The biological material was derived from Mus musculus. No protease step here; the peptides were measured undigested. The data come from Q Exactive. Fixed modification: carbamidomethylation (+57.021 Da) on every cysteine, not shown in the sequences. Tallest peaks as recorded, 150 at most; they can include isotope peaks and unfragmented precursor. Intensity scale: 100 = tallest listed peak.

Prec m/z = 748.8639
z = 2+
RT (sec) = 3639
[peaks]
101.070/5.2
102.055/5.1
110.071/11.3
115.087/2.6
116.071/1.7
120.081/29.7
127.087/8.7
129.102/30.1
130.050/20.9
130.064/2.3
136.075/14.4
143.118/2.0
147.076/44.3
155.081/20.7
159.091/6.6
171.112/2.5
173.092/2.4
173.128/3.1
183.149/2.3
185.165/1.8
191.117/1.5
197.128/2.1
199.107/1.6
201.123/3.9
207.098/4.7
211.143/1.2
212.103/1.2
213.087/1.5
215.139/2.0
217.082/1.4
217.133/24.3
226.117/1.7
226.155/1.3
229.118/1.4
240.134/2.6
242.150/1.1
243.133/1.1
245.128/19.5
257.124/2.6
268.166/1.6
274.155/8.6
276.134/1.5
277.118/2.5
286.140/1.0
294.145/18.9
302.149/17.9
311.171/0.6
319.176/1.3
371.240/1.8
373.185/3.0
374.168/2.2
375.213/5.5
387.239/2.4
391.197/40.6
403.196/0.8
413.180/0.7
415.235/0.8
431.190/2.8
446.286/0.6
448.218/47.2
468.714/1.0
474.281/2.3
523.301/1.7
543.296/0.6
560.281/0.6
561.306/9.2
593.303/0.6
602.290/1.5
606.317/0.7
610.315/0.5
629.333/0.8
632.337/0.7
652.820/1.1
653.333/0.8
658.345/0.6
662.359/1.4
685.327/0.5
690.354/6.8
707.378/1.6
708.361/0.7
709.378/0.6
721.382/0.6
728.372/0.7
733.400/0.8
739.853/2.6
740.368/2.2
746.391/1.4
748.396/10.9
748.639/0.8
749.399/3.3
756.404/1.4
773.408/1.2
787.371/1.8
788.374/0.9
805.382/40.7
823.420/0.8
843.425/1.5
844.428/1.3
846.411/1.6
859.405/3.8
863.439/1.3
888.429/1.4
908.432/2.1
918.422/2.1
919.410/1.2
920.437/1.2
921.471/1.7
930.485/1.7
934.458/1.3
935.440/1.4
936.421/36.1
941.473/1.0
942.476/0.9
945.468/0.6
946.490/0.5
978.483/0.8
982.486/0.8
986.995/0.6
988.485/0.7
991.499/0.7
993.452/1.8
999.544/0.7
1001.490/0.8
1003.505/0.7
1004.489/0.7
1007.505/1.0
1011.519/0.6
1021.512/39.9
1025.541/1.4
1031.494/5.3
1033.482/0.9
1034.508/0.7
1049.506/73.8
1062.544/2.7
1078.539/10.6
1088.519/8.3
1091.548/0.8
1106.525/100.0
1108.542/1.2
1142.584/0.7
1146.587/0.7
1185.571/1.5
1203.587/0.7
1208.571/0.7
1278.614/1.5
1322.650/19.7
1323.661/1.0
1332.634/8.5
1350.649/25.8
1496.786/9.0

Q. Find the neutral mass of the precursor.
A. M = (m/z − 1.00728) × 2 = 1495.713 Da.

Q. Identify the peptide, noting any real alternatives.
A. AFRVSEDMLGPFQ (0.95)

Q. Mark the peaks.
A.
imm(Q): 101.070
imm(E): 102.055
imm(F): 120.081
internal-GP-CO: 127.087
y1-NH3: 130.050
internal-LG-CO: 143.118
y1: 147.076
internal-GP: 155.081
internal-LG: 171.112
a2: 191.117
internal-SE: 217.082
internal-PF-CO: 217.133
internal-PF: 245.128
internal-LGP: 268.166
y2-H2O: 276.134
y2-NH3: 277.118
y2: 294.145
internal-GPF: 302.149
y3-H2O: 373.185
y3-NH3: 374.168
b3: 375.213
y3: 391.197
b7²⁺: 403.196
internal-LGPF: 415.235
y4-NH3: 431.190
a4: 446.286
y4: 448.218
b8²⁺: 468.714
b4: 474.281
b11²⁺: 602.290
a6: 662.359
b6: 690.354
prec-H2O²⁺: 739.853
b7-H2O: 787.371
b7-H2O iso1: 788.374
b7: 805.382
a8: 908.432
b8: 936.421
a9: 1021.512
b9-H2O: 1031.494
b9: 1049.506
a10: 1078.539
b10-H2O: 1088.519
b10: 1106.525
b11-H2O: 1185.571
b11: 1203.587
y11: 1278.614
a12: 1322.650
a12 iso1: 1323.661
b12-H2O: 1332.634
b12: 1350.649

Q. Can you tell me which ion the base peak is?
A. m/z 1106.525 = b10; the first 10 residues (AFRVSEDMLG), charge 1+.

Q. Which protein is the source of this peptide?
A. Mucin-2 (Muc5ac, E9QAQ8), residues 3443 to 3455; number of other genes with the same peptide: 1.